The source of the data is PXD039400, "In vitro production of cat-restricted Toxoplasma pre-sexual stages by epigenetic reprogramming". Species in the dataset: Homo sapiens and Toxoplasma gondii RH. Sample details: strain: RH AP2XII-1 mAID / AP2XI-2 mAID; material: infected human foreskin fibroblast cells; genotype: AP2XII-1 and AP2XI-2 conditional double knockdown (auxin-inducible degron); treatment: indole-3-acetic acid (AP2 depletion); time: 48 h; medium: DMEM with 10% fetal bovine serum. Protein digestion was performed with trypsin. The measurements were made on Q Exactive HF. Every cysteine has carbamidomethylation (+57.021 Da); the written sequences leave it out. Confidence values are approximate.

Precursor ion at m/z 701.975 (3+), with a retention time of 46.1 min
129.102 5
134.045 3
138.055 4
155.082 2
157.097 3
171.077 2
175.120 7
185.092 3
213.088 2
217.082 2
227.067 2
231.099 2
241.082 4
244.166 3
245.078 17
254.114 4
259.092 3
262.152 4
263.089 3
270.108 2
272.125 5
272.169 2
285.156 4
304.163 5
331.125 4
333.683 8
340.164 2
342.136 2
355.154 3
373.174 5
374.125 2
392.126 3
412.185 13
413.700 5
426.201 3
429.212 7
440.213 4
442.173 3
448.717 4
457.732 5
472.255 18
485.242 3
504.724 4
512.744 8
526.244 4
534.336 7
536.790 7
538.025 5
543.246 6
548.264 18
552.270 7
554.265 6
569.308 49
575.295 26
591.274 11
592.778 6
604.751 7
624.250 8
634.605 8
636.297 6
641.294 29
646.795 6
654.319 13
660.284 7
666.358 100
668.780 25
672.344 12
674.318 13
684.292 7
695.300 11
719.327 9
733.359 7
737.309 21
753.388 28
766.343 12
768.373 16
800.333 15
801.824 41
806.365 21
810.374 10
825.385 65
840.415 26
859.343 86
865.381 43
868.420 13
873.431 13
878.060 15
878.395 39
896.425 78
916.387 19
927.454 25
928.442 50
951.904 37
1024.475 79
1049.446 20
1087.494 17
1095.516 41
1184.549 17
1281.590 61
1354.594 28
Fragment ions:
134.05 y1
263.09 y2
392.13 y3
429.21 b4
654.32 b7
768.37 b9
825.39 b10
896.43 b11
448.72 b11^2+
1024.48 b12
512.74 b12^2+
1095.52 b13
548.26 b13^2+
1354.59 b16
806.37 b19^2+
245.08 y2-18
374.13 y3-18
412.19 b4-17
878.40 b11-18
331.13 int AGSD
340.16 int NPGA
373.17 int GSDI
First choice: KGENPGAGGGAQAGSDIGSTEED 99%
PTMs: none
Matched intensity: 30%
Bond coverage: 12 of 22
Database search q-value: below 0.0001
Likely co-fragmented peptide: LPSSSTTNASPPKHDPPCSSSPPPAER/4 at m/z 701.09, with y1 175.12, y2 304.16, y4 472.26, y5 569.31, y6 666.36, y7 753.39, y9 927.45, y12 1281.59